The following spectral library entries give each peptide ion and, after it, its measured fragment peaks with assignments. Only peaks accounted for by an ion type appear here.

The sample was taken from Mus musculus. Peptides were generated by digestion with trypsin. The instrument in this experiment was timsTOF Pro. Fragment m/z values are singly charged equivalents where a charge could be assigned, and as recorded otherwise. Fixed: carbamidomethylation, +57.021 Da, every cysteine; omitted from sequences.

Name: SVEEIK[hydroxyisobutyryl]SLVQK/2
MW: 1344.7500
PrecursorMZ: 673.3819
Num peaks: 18
316.153 18 b3+
374.241 24 y3+
445.191 7 b4+
487.324 15 y4+
506.802 5 y8-H2O++
540.267 7 b5-H2O+
558.275 16 b5+
574.357 62 y5+
664.383 10 p-H2O++
772.404 11 b6+
788.486 100 y6+
859.435 7 b7+
901.571 50 y7+
954.518 11 b8-H2O+
1030.613 35 y8+
1071.577 10 b9+
1141.645 16 y9-H2O+
1159.656 81 y9+
Assignment confidence: 90%